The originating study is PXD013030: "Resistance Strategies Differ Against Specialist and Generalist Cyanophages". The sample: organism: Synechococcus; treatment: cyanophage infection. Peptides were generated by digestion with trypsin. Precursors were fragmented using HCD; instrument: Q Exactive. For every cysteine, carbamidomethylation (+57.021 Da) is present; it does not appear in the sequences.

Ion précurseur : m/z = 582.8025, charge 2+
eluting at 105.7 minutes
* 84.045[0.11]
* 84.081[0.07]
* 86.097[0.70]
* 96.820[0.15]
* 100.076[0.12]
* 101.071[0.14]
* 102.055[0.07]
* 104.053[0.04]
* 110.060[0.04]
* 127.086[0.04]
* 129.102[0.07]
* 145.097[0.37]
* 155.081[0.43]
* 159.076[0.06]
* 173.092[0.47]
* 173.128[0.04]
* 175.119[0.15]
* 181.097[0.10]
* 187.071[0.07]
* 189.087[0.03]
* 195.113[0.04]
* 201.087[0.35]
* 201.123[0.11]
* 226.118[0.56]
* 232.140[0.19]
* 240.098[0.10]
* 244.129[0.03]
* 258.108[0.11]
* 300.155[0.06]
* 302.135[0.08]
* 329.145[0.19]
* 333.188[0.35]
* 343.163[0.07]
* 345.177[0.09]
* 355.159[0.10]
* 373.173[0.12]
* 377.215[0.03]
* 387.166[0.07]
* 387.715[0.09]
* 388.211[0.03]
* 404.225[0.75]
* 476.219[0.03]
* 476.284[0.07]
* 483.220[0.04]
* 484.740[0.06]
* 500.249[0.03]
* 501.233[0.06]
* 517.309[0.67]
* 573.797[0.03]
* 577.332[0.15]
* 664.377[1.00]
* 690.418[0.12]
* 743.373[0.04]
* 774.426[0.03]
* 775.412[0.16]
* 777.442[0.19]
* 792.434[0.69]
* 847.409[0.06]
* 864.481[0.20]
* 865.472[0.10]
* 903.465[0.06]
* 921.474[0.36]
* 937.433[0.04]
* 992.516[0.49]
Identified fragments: 175.119: y1 +R, 232.140: y2 +G, 333.188: y3 +T, 404.225: y4 +A, 517.309: y5 +L, 664.377: y6 +F, 792.434: y7 +Q, 921.474: y8 +E, 992.516: y9 +A, 173.092: b2 +AT, 244.129: b3 +A, 373.173: b4 +E, 501.233: b5 +Q, 774.426: y7-H2O, 775.412: y7-NH3, 387.715: y7-H2O 2+, 388.211: y7-NH3 2+, 903.465: y8-H2O, 155.081: b2-H2O, 226.118: b3-H2O, 355.159: b4-H2O, 483.220: b5-H2O, 743.373: b7-H2O, 145.097: a2, 345.177: a4, 573.797: precursor-H2O 2+, 159.076: TG internal, 201.087: AE internal, 240.098: EQ-H2O internal, 258.108: EQ internal, 302.135: TAE internal, 329.145: AEQ internal, 84.045: E-H2O immonium, 86.097: L/I immonium, 101.071: Q immonium, 102.055: E immonium
Matches:
  ATAEQFLATGR: 99%
PTMs: none
Monoisotopic mass: 1163.5935 Da
Error: -2.6 ppm
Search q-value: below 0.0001
Likely also present: ADLSSLTVTTR (2+), giving 187.071: b2, 300.155: b3, 377.215: y3, 476.284: y4, 577.332: y5, 690.418: y6, 777.442: y7, 864.481: y8